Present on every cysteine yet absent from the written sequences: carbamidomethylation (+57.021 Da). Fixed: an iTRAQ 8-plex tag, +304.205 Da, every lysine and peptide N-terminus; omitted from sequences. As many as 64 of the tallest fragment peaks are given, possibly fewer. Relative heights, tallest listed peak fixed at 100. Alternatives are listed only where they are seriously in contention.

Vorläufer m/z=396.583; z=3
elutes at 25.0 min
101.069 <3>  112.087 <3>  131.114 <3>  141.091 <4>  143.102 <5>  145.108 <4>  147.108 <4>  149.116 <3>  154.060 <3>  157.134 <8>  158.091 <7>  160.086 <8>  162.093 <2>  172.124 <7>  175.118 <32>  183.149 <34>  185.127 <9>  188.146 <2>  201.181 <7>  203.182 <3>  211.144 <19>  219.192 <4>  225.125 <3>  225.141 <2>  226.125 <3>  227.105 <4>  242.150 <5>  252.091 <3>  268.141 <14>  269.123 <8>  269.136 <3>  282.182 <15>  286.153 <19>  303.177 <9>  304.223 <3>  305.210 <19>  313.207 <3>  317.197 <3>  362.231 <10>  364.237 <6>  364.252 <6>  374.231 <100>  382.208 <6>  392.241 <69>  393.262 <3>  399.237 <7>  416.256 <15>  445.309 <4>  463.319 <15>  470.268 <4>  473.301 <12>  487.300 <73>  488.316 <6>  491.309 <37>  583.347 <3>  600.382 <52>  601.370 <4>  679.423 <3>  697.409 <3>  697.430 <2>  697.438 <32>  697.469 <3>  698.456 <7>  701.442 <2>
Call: SVPLALQR - 0.99
Elemental formula: C46[13C]7H94N15[15N]O14 | Calculated monoisotopic mass: 1186.7341 Da | Taxon: Mus musculus | Residues whose order the peaks leave open: none
Ions assigned:
ion	m/z
y1	175.118
y2	303.177
y3	416.256
y4	487.300
y5	600.382
y6	697.438
b1	392.241
b2	491.309
b4	701.442
y1-NH3	158.091
y2-NH3	286.153
y3-NH3	399.237
y4-NH3	470.268
y5-NH3	583.347
b2-H2O	473.301
a1	364.252
a2	463.319
LA-CO internal	157.134
PL-CO internal	183.149
LA internal	185.127
PL internal	211.144
LQ internal	242.150
PLA internal	282.182
immonium Q	101.069
immonium R-NH3	112.087
cleaved tag	305.210

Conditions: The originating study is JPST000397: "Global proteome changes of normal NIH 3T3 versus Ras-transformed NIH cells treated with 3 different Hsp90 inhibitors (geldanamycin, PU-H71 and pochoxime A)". The material is from Mus musculus. The sample: material: cultured fibroblast cells; time: 24 h treatment; medium: DMEM with 10% fetal bovine serum; mixed in run: normal NIH-3T3 and Ras-transformed NIH-3T3 cells treated with vehicle (DMSO), geldanamycin, PU-H71 or pochoxime A. Protein cleavage by trypsin. Note that the instrument was TripleTOF 5600.